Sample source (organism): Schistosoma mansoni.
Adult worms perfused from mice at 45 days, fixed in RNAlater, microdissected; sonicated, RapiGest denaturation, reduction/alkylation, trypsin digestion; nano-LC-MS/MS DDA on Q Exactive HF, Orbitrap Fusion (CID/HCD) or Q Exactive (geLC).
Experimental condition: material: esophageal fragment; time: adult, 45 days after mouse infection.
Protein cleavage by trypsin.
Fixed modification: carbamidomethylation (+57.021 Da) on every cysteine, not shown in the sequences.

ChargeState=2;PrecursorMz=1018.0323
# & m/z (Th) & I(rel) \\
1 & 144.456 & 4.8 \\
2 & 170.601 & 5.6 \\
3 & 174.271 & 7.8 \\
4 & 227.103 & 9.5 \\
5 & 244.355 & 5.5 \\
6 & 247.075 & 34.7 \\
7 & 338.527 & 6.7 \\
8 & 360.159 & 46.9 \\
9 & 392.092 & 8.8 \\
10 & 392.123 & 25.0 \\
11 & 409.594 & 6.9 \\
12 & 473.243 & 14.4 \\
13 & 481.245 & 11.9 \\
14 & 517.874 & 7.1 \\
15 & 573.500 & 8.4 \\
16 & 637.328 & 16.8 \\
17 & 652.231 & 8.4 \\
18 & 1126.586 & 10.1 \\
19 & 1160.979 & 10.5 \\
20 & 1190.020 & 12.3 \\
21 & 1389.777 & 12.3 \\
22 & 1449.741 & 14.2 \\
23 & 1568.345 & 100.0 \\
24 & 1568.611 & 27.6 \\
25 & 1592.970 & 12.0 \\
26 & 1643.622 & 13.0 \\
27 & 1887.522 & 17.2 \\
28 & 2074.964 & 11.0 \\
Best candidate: DMIILPEMIGSVVGVYNGK
Certainty: 90%
Monoisotopic mass: 2034.0530 Da; Error: -1.4 ppm; Bond coverage: 6 of 18; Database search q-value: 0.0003; Observed mass: 2034.050 Da
Fragment matches:
* 481.25 = y4
* 637.33 = y6
* 1449.74 = y14
* 247.08 = b2
* 360.16 = b3
* 473.24 = b4